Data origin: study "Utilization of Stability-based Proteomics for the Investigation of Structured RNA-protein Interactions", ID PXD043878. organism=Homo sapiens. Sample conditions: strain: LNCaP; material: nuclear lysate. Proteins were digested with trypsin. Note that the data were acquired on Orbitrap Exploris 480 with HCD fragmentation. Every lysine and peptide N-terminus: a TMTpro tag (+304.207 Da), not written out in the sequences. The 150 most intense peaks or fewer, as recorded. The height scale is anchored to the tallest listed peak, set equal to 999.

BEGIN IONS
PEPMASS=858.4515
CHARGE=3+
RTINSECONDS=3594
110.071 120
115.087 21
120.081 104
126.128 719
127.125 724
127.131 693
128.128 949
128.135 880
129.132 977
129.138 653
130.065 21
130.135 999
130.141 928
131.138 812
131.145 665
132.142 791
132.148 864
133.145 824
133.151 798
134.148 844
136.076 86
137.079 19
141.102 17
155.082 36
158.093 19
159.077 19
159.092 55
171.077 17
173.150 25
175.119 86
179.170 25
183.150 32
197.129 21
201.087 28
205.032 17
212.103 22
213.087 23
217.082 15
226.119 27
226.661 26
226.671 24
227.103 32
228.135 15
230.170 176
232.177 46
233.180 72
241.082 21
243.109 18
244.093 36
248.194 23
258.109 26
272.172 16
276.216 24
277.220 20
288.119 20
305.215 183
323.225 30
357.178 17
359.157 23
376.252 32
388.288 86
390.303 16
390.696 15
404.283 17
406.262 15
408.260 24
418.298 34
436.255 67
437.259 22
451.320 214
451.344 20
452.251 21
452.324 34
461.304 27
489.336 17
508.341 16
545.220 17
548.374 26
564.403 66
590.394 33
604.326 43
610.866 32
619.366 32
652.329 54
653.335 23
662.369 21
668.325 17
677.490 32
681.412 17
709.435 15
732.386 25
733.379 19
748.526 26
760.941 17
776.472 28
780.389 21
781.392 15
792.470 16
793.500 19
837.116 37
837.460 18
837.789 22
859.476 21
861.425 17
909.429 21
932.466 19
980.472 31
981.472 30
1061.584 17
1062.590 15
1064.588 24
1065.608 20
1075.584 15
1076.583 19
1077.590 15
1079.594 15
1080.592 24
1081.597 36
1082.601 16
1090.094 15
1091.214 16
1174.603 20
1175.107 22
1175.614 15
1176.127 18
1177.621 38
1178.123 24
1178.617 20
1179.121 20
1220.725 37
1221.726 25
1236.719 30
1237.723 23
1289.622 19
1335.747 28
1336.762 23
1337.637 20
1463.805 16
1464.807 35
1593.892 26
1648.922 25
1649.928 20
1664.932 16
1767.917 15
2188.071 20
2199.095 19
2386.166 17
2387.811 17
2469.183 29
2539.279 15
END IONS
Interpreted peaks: 451.320 [y1+], 793.500 [y3+], 1236.719 [y6+], 436.255 [b1+], 652.329 [b3+], 780.389 [b4+], 909.429 [b5+], 980.472 [b6+], 1337.637 [b9+], 590.394 [y2-NH3+], 776.472 [y3-NH3+], 732.386 [y8-NH3++], 408.260 [a1+], 159.092 [Imm-W], 305.215 [whole tag], 126.128 [reporter], 127.125 [reporter], 127.131 [reporter], 128.128 [reporter], 128.135 [reporter], 129.132 [reporter], 129.138 [reporter], 130.135 [reporter], 130.141 [reporter], 131.138 [reporter], 131.145 [reporter], 132.142 [reporter], 132.148 [reporter], 133.145 [reporter], 133.151 [reporter], 134.148 [reporter], 437.259 [b1+ isotope], 452.324 [y1+ isotope], 653.335 [b3+ isotope], 781.392 [b4+ isotope], 981.472 [b6+ isotope], 1237.723 [y6+ isotope]
Matches:
1. MTDQEAIQ[Deamidated]DLW[Oxidation]QWRK (0.45)
2. M[Oxidation]TDQEAIQDLWQWRK with an M+1 precursor (0.45)
Organism: Homo sapiens; Neutral mass: 2572.333 Da